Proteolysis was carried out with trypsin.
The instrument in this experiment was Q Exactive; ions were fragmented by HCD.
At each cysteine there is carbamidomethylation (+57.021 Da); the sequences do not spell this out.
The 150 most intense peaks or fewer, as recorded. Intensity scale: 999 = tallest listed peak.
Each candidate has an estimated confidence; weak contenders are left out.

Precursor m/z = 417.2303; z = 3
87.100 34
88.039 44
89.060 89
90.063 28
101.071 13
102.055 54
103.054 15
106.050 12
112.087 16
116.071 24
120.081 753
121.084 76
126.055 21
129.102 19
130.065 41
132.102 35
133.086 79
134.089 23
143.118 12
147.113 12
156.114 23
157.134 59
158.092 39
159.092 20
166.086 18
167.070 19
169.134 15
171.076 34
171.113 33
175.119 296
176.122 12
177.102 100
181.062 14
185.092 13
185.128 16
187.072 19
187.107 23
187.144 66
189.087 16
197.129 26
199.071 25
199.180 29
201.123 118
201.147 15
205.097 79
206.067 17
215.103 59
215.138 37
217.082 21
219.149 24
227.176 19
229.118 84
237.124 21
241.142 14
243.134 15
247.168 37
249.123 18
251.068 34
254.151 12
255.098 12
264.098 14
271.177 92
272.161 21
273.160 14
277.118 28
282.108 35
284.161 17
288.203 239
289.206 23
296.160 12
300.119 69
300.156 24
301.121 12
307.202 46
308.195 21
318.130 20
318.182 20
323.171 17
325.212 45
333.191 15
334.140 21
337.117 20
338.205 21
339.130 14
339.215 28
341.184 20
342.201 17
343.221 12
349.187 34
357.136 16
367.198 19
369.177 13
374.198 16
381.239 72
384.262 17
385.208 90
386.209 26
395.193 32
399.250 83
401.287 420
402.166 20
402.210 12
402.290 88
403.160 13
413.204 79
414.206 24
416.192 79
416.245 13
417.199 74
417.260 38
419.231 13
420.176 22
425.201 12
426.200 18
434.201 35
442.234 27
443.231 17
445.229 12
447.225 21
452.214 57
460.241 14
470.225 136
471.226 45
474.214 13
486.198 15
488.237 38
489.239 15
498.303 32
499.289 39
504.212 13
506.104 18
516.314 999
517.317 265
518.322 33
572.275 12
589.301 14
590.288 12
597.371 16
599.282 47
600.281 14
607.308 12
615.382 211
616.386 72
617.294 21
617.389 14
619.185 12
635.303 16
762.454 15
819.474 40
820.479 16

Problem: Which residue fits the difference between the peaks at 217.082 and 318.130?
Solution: Spacing 101.048 -> threonine (T), residue mass 101.048.

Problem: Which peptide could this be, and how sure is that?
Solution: ESTLGFVDLLR (high)

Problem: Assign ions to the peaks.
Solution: 88.039 (Imm-D), 102.055 (a1), 112.087 (Imm-R-NH3), 120.081 (Imm-F), 121.084 (Imm-F M+1), 143.118 (int LG-CO), 158.092 (y1-NH3), 171.113 (int LG), 175.119 (y1), 176.122 (y1 M+1), 177.102 (int GF-CO), 187.107 (int VD-CO), 187.144 (int TL-CO), 189.087 (a2), 197.129 (int TL-H2O), 199.071 (b2-H2O), 199.180 (int LL-CO), 201.123 (int DL-CO), 201.147 (y3^2), 205.097 (int GF), 215.103 (int VD), 215.138 (int TL), 217.082 (b2), 227.176 (int LL), 229.118 (int DL), 254.151 (int TLG-H2O), 271.177 (y2-NH3), 272.161 (int TLG), 288.203 (y2), 289.206 (y2 M+1), 300.119 (b3-H2O), 301.121 (b3-H2O M+1), 308.195 (y5^2), 318.130 (b3), 318.182 (int LGF), 342.201 (int DLL), 384.262 (y3-NH3), 401.287 (y3), 402.290 (y3 M+1), 413.204 (b4-H2O), 414.206 (b4-H2O M+1), 419.231 (int TLGF), 460.241 (a5), 470.225 (b5-H2O), 471.226 (b5-H2O M+1), 488.237 (b5), 489.239 (b5 M+1), 498.303 (y4-H2O), 499.289 (y4-NH3), 516.314 (y4), 517.317 (y4 M+1), 518.322 (y4 M+2), 597.371 (y5-H2O), 607.308 (a6), 615.382 (y5), 616.386 (y5 M+1), 617.294 (b6-H2O), 617.389 (y5 M+2), 635.303 (b6), 762.454 (y6), 819.474 (y7), 820.479 (y7 M+1)

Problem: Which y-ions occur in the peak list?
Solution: y1, y2, y3, y4, y5, y6 and y7.